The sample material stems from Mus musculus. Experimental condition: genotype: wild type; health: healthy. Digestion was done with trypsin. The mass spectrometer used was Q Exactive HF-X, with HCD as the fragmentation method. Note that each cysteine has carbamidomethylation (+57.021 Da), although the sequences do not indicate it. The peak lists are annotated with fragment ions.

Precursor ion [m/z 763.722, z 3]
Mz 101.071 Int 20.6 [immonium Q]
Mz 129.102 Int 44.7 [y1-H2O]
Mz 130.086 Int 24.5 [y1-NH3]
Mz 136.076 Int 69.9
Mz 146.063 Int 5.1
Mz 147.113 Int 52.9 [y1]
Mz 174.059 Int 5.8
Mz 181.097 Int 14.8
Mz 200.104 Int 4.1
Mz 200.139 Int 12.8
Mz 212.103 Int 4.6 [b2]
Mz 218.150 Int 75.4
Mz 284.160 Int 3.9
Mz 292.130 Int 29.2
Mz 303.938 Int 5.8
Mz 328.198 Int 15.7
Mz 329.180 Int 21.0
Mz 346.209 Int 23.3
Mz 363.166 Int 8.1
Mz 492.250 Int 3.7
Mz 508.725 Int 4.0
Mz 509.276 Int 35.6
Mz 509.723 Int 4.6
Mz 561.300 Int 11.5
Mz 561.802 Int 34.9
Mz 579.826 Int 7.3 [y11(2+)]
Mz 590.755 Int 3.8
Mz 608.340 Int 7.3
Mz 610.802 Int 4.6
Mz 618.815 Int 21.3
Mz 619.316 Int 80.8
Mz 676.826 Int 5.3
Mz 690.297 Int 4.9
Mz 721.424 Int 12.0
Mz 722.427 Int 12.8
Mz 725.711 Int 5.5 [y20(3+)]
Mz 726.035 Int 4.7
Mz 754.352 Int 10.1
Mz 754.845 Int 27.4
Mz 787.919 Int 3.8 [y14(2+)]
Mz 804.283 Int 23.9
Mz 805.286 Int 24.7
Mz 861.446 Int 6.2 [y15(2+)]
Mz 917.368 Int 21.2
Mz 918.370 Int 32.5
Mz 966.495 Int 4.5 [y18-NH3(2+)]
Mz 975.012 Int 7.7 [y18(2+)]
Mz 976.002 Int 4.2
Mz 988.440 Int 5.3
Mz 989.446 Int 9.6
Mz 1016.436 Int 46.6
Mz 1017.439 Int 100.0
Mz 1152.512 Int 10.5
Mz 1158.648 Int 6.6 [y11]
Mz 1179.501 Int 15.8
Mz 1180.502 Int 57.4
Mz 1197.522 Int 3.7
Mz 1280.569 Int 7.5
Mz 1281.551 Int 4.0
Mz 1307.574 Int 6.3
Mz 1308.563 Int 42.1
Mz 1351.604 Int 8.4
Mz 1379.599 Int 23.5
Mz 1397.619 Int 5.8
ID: NPEGAVFTWEPSTGKDAVQKK - 0.90
Molecular formula: C102H157N27O33
Explained intensity: 15%
Bonds covered: 7 of 20
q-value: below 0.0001
Measured neutral mass: 2288.144 Da
Residues the ladder does not order: G4-V6, T8-E10, P11-K20